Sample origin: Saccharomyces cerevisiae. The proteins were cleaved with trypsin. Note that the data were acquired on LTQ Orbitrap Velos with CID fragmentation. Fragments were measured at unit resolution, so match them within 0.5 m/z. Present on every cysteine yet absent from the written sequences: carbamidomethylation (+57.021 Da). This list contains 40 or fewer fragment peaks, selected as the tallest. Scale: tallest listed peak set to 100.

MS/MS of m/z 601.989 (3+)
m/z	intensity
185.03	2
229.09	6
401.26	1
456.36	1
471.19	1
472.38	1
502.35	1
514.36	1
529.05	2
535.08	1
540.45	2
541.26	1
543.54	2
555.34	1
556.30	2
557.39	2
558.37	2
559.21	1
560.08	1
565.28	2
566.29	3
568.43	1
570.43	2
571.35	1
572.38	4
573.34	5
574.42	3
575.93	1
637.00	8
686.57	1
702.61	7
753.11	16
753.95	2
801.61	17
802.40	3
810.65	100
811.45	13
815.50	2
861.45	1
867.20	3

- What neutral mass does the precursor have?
  1802.945 Da [(m/z − 1.00728) × 3].

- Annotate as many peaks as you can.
  529.05 = y9²⁺ | 573.34 = y5 | 637.00 = y11²⁺ | 702.61 = y12²⁺ | 753.11 = y13²⁺ | 801.61 = y14-H2O²⁺ | 810.65 = y14²⁺ | 867.20 = y15²⁺

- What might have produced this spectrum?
  ALDTMSELKELAQNIK (prob. 99%)

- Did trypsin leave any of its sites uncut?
  Yes; the enzyme missed 1, after K9.

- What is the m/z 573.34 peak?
  m/z 573.34 is labelled y5, which refers to the last 5 residues (AQNIK), charge 1+.

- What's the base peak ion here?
  Identity of m/z 810.65: y14²⁺ - the last 14 residues (DTMSELKELAQNIK), charge 2+.

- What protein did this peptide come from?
  Vacuolar protein sorting-associated protein 54 (VPS54, Q12071), residues 296 to 311.